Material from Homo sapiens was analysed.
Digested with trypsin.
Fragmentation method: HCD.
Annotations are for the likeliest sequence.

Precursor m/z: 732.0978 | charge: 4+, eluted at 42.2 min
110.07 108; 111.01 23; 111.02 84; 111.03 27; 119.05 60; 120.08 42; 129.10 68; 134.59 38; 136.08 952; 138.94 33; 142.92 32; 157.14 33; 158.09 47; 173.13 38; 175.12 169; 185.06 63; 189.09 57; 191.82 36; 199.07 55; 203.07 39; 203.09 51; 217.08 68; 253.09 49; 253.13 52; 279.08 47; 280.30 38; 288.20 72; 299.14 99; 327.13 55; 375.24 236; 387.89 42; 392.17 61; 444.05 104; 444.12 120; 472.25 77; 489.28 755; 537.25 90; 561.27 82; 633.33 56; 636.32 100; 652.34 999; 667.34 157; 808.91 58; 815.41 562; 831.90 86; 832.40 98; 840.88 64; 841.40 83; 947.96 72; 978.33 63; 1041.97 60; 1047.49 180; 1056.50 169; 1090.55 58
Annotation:
| m/z | ion |
|---|---|
| 175.12 | y1+ |
| 288.20 | y2+ |
| 375.24 | y3+ |
| 489.28 | y4+ |
| 652.34 | y5+ |
| 815.41 | y6+ |
| 279.08 | b2+ |
| 392.17 | b3+ |
| 667.34 | b11++ |
| 947.96 | b16++ |
| 158.09 | y1-NH3+ |
| 472.25 | y4-NH3+ |
| 831.90 | b14-H2O++ |
| 832.40 | b14-NH3++ |
| 185.06 | internal-DS-H2O |
| 189.09 | internal-ES-CO |
| 199.07 | internal-ES-H2O |
| 203.07 | internal-DS |
| 217.08 | internal-ES |
| 253.09 | internal-HD |
| 299.14 | internal-YY-CO |
| 327.13 | internal-YY |
| 110.07 | immonium H |
| 136.08 | immonium Y |
Top hit: MM(ox)LHKPITLHDMESVDSEYYNSLR, probability 55%; else M(ox)MLHKPITLHDMESVDSEYYNSLR, probability 35%
Taxon: Homo sapiens